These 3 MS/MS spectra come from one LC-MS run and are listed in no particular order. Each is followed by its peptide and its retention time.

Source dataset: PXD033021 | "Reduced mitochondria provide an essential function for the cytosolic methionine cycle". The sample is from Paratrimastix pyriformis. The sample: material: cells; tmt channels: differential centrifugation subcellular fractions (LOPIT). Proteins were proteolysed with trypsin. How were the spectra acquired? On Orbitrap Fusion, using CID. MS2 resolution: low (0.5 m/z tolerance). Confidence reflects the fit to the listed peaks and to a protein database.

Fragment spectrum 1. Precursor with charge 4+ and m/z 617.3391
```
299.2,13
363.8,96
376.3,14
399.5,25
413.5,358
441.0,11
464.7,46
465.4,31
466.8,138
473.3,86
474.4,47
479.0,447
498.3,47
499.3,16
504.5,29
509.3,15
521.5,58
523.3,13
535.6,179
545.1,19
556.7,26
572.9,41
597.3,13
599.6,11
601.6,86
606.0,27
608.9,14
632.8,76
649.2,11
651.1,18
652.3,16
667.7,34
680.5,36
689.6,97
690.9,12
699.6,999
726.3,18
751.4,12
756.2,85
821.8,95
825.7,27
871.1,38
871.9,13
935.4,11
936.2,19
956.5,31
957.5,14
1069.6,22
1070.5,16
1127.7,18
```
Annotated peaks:
601.6 y8++
699.6 y10++ +PV
466.8 y10+++
756.2 y11++ +I
504.5 y11+++
821.8 y12++ +M
871.1 y13++ +V
498.3 b2+ +(tmt)-MH
363.8 b4++ +VE
413.5 b5++ +V
956.5 b6+ +M
479.0 b6++
1069.6 b7+ +I
535.6 b7++
689.6 b10++ +PVL
499.3 b2+ 13C
957.5 b6+ 13C
1070.5 b7+ 13C
Putative peptide: (tmt)-MHVEVMIPVLAHEVEM(ox)K(tmt)
Confidence: 99%
Eluted at 118.4 min

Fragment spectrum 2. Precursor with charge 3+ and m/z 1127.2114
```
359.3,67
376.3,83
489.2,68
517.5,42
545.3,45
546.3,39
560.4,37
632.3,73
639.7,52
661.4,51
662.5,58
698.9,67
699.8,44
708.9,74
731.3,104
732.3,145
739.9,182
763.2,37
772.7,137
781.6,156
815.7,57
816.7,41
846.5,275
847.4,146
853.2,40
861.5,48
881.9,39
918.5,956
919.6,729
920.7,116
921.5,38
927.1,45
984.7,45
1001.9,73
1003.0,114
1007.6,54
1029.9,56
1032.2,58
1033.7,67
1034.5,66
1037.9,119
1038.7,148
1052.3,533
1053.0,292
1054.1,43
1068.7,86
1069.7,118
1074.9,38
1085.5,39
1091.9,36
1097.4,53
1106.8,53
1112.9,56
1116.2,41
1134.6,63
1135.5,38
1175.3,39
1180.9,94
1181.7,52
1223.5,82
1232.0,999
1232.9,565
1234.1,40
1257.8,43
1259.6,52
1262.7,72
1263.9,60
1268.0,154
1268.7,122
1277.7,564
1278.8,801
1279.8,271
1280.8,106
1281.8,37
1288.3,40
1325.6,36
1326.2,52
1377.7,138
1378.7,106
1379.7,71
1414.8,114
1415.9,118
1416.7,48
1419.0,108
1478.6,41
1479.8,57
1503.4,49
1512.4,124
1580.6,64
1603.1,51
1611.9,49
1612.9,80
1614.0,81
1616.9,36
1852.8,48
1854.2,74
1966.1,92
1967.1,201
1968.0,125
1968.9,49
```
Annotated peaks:
376.3 y1+ +K(tmt)
560.4 y3+ +AL
661.4 y4+ +T
918.5 y6+ +PC(cam)
1033.7 y7+ +D
1180.9 y8+ +F
1277.7 y9+ +P
1414.8 y10+ +H
1268.0 y19++
545.3 b2+ +(tmt)-EW
632.3 b3+ +S
731.3 b4+ +V
846.5 b5+ +D
1134.6 b7+ +C(cam)Q
1262.7 b8+ +Q
1377.7 b9+ +D
1478.6 b10+ +T
739.9 b10++
1852.8 b13+ +TC(cam)L
927.1 b13++
1966.1 b14+ +L
1052.3 b15++ +H
1232.0 b18++ +PFD
847.4 b5+ 13C
1135.5 b7+ 13C
1181.7 y8+ 13C
1263.9 b8+ 13C
1378.7 b9+ 13C
1415.9 y10+ 13C
Putative peptide: (tmt)-EWSVDC(cam)QQDTTC(cam)LLHPFDPC(cam)TALK(tmt)
Confidence: 99%
Eluted at 132.4 min

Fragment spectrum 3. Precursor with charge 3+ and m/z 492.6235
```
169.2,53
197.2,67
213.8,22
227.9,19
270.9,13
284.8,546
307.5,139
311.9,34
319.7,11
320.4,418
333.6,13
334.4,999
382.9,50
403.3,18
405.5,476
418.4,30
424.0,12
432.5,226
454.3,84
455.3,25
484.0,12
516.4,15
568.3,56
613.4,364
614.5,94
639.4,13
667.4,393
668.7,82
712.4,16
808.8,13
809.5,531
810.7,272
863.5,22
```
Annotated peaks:
613.4 y5+
307.5 y5++
712.4 y6+ +V
809.5 y7+ +P
405.5 y7++
454.3 b2+ +(tmt)-SH
568.3 b3+ +N
284.8 b3++
667.4 b4+ +V
334.4 b4++
382.9 b5++ +P
863.5 b6+ +V
432.5 b6++
614.5 y5+ 13C
Putative peptide: (tmt)-SHNVPVPIVER
Confidence: 99%
Eluted at 64.2 min